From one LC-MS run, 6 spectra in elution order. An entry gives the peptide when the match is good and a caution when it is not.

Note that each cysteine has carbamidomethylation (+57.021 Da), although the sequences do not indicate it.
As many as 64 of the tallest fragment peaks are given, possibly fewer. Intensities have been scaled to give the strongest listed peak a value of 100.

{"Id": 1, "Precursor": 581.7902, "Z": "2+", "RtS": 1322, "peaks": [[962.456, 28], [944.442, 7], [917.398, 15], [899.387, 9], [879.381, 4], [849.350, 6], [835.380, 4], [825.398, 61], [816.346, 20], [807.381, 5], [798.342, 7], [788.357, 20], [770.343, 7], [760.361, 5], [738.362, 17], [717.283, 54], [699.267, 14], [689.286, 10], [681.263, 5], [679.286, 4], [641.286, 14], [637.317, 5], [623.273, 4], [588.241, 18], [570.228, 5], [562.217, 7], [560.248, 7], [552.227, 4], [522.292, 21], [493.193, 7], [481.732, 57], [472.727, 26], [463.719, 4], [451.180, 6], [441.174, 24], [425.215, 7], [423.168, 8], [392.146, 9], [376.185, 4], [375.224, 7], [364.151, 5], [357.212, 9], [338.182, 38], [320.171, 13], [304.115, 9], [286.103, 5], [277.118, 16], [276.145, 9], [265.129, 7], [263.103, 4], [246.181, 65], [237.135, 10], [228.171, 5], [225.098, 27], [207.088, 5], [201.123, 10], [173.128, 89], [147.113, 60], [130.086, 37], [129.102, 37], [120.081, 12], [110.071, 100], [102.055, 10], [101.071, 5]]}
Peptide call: TVHSTDFEVK (0.99)
Chemical formula: C51H79N13O18
Error: -0.6 ppm
Matched intensity: 82%
Backbone bonds with an ion: 8 of 9
Observed mass: 1161.566 Da
Stretches of unproven order: T1-V2
Fragment assignments: 102.055 is imm E, 110.071 is imm H, 120.081 is imm F, 129.102 is y1-H2O, 130.086 is y1-NH3, 147.113 is y1, 173.128 is a2, 201.123 is b2, 207.088 is HS-H2O internal, 225.098 is HS internal, 228.171 is y2-H2O, 237.135 is VH internal, 246.181 is y2, 263.103 is DF internal, 277.118 is FE internal, 286.103 is STD-H2O internal, 304.115 is STD internal, 320.171 is b3-H2O, 338.182 is b3, 357.212 is y3-H2O, 364.151 is TDF internal, 375.224 is y3, 376.185 is FEV internal, 392.146 is DFE internal, 425.215 is b4, 441.174 is HSTD internal, 451.180 is STDF internal, 472.727 is y8-H2O^2, 481.732 is y8^2, 493.193 is TDFE internal, 522.292 is y4, 623.273 is b6-H2O, 637.317 is y5, 641.286 is b6, 738.362 is y6, 760.361 is a7, 770.343 is b7-H2O, 788.357 is b7, 807.381 is y7-H2O, 825.398 is y7, 899.387 is b8-H2O, 917.398 is b8, 944.442 is y8-H2O, 962.456 is y8

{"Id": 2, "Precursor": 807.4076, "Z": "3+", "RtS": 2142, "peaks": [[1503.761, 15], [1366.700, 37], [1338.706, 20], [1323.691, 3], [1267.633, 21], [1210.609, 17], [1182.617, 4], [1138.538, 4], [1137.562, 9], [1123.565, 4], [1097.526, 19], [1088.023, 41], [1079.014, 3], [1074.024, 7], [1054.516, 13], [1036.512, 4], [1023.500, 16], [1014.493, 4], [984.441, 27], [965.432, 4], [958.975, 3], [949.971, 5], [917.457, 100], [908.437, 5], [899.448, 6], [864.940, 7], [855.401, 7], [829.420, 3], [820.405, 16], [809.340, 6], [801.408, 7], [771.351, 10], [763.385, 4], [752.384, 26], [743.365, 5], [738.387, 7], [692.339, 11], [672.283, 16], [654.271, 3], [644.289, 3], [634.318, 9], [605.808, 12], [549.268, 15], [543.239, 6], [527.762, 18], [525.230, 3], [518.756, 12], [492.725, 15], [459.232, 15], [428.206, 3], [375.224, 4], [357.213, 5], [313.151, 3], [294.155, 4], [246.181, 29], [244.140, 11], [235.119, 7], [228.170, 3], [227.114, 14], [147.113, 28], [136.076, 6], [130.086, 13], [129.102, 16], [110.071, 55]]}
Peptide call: SRPSTYYELLGVHPGASTEEVK (0.99)
Chemical formula: C107H166N28O36
Error: -0.4 ppm
Matched intensity: 91%
Backbone bonds with an ion: 16 of 21
Observed mass: 2419.201 Da
Stretches of unproven order: S1-R2, P3-Y6, S17-T18
Fragment assignments: 110.071 is imm H, 129.102 is y1-H2O, 130.086 is y1-NH3, 136.076 is imm Y, 147.113 is y1, 227.114 is b2-NH3, 228.170 is y2-H2O, 235.119 is HP internal, 244.140 is b2, 246.181 is y2, 294.155 is y5-H2O^2, 313.151 is PGAS internal, 357.213 is y3-H2O, 375.224 is y3, 428.206 is b7^2, 459.232 is y9^2, 492.725 is b8^2, 518.756 is y10-H2O^2, 527.762 is y10^2, 543.239 is PGASTE internal, 549.268 is b9^2, 605.808 is b10^2, 634.318 is b11^2, 692.339 is b6, 752.384 is b13^2, 763.385 is y7, 801.408 is prec-H2O^3, 820.405 is y8, 829.420 is b15^2, 855.401 is b7, 864.940 is b16^2, 899.448 is y9-H2O, 917.457 is y9, 949.971 is b18-H2O^2, 958.975 is b18^2, 984.441 is b8, 1014.493 is b19-H2O^2, 1023.500 is b19^2, 1036.512 is y10-H2O, 1054.516 is y10, 1079.014 is b20-H2O^2, 1088.023 is b20^2, 1097.526 is b9, 1137.562 is b21^2, 1182.617 is a10, 1210.609 is b10, 1267.633 is b11, 1323.691 is y13, 1338.706 is a12, 1366.700 is b12, 1503.761 is b13

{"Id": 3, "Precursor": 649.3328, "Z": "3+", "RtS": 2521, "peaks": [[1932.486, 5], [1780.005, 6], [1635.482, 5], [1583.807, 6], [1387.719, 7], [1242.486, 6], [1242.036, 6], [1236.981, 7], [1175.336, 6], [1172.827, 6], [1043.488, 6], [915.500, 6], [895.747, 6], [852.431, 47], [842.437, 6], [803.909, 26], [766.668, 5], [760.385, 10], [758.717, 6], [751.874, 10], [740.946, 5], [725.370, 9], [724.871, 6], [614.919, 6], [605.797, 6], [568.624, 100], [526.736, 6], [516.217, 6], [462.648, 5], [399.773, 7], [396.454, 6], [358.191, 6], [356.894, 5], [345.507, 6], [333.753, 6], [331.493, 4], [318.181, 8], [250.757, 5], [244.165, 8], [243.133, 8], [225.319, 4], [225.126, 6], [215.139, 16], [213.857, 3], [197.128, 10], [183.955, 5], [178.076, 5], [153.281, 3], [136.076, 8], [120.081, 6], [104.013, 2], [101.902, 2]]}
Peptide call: ELPSAGLVHYNFCTLPK (0.90)
Chemical formula: C89H136N22O25S
Error: -0.1 ppm
Matched intensity: 54%
Backbone bonds with an ion: 5 of 16
Observed mass: 1944.977 Da
Stretches of unproven order: E1-L2, G6-L15, P16-K17
Fragment assignments: 120.081 is imm F, 136.076 is imm Y, 215.139 is a2, 243.133 is b2, 244.165 is y2, 568.624 is y15^3, 724.871 is y12^2, 725.370 is y12^2 M+1, 751.874 is y13-NH3^2, 760.385 is y13^2, 803.909 is y14^2, 852.431 is y15^2

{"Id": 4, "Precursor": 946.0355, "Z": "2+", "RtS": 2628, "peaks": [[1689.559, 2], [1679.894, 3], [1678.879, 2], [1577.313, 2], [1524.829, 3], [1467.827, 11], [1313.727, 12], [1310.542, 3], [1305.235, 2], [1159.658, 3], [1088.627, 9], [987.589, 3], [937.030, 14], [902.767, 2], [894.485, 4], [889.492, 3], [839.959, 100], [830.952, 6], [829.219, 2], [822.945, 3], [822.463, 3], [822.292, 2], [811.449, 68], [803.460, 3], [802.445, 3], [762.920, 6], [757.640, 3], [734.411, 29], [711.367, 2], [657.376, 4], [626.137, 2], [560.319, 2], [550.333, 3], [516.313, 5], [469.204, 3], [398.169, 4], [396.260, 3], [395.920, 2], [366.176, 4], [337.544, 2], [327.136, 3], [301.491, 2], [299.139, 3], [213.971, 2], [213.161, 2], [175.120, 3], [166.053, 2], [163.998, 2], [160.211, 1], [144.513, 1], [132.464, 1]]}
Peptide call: LVGPGPGPGATATVTVLVER (0.99)
Chemical formula: C84H143N23O26
Error: -0.5 ppm
Matched intensity: 80%
Backbone bonds with an ion: 11 of 19
Observed mass: 1890.056 Da
Stretches of unproven order: P6-G7, P8-G9, A12-V16, L17-E19
Fragment assignments: 175.120 is y1, 213.161 is b2, 516.313 is y4, 560.319 is b7-H2O, 657.376 is y13^2, 734.411 is y15^2, 762.920 is y16^2, 802.445 is y17-H2O^2, 811.449 is y17^2, 830.952 is y18-H2O^2, 839.959 is y18^2, 889.492 is y19^2, 937.030 is prec-H2O^2, 987.589 is y9, 1088.627 is y10, 1159.658 is y11, 1313.727 is y13, 1467.827 is y15, 1524.829 is y16, 1678.879 is y18, 1679.894 is y18 M+1

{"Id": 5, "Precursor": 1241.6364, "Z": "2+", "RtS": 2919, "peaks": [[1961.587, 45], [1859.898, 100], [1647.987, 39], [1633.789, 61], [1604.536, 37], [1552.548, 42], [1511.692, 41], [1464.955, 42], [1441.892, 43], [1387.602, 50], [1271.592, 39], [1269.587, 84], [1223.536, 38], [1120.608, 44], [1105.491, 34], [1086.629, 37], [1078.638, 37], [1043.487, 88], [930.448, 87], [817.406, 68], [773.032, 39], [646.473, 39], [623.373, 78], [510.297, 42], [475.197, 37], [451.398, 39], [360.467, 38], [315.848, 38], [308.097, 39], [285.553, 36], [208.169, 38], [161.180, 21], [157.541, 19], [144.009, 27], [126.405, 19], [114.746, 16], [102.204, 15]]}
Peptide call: LELPAVPEPPAVPEPPEGLDSGSGK (0.60); alternatively other (0.40)
Observed mass: 2481.258 Da
Fragment assignments: 623.373 is b6, 817.406 is y17^2, 930.448 is y19^2, 1043.487 is y11, 1269.587 is y13, 1633.789 is y17, 1859.898 is y19

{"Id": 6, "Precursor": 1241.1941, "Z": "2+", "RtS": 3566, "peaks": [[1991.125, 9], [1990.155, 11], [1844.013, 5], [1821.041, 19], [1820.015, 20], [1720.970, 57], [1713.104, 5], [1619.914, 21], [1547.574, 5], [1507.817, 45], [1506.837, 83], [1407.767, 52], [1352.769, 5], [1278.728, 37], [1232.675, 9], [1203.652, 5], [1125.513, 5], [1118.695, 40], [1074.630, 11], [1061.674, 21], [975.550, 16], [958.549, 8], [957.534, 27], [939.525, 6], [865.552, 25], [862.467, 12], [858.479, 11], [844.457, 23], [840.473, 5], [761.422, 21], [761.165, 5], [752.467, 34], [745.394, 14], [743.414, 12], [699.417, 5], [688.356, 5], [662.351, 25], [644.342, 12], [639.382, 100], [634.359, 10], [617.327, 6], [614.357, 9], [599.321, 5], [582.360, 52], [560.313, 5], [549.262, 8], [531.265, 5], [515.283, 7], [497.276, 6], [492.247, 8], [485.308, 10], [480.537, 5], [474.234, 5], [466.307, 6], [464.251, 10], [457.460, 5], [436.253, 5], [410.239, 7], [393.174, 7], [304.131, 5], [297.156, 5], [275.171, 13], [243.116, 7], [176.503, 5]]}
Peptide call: FSSAVGLVTIVECGPVLLGPPLAGK (0.99)
Chemical formula: C114H189N27O32S
Error: +1.0 ppm
Matched intensity: 78%
Backbone bonds with an ion: 17 of 24
Observed mass: 2480.374 Da
Stretches of unproven order: F1-A4, P15-V16, P21-L22, A23-K25
Fragment assignments: 275.171 is y3, 304.131 is b3-H2O, 393.174 is b4, 436.253 is PPLAG internal, 464.251 is a5, 474.234 is b5-H2O, 485.308 is y5, 492.247 is b5, 549.262 is b6, 582.360 is y6, 634.359 is a7, 639.382 is y7, 644.342 is b7-H2O, 662.351 is b7, 743.414 is b8-H2O, 752.467 is y8, 761.422 is b8, 844.457 is b9-H2O, 862.467 is b9, 865.552 is y9, 957.534 is b10-H2O, 958.549 is y19-NH3^2, 975.550 is b10, 1061.674 is y11, 1074.630 is b11, 1118.695 is y12, 1203.652 is b12, 1232.675 is prec-NH3^2, 1278.728 is y13, 1407.767 is y14, 1506.837 is y15, 1619.914 is y16, 1720.970 is y17, 1820.015 is y18, 1990.155 is y20

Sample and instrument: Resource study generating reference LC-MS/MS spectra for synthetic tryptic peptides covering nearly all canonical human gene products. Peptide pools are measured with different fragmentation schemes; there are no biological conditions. The sample: run type: standard. How were the ions fragmented? By HCD. These are synthetic peptides, not a digest.